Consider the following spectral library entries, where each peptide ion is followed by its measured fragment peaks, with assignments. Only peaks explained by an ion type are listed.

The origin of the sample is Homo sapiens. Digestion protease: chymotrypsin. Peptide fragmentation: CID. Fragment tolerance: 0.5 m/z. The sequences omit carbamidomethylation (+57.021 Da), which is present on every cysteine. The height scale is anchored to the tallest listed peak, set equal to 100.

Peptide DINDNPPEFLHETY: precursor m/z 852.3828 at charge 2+
549.3  18 [y(4)] | 572.3  36 [b(5)] | 738.6  44 [y(12)^2] | 809.5  39 [y(6)] | 843.7  65 [p-H2O^2]
878.4  30 [b(8)-NH3] | 1035.6  61 [y(8)] | 1132.5  100 [y(9)] | 1133.5  90 [y(9)+i] | 1246.6  31 [y(10)]
1247.6  22 [y(10)+i]
Match confidence: high, 99%

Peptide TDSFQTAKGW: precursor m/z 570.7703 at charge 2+
188.1  7 [y(1)-NH3] | 205.1  6 [y(1)] | 217.1  9 [b(2)] | 244.1  4 [y(2)-H2O] | 262.2  19 [y(2)]
304.1  4 [b(3)] | 390.2  20 [y(3)] | 433.2  14 [b(4)-H2O] | 451.2  6 [b(4)] | 461.2  17 [y(4)]
462.7  4 [y(8)^2] | 544.2  5 [y(5)-H2O] | 561.7  100 [p-H2O^2] | 562.3  69 [y(5)] | 563.2  6 [y(5)+i]
579.3  4 [b(5)] | 662.3  8 [b(6)-H2O] | 673.3  12 [y(6)-NH3] | 680.3  7 [b(6)] | 690.4  24 [y(6)]
691.3  6 [y(6)+i] | 733.3  15 [b(7)-H2O] | 751.3  12 [b(7)] | 820.4  21 [y(7)-NH3] | 837.5  12 [y(7)]
879.5  23 [b(8)] | 880.4  6 [b(8)+i] | 918.5  5 [b(9)-H2O] | 924.5  28 [y(8)] | 925.4  9 [y(8)+i]
936.5  23 [b(9)] | 937.5  5 [b(9)+i]
Match confidence: high, 99%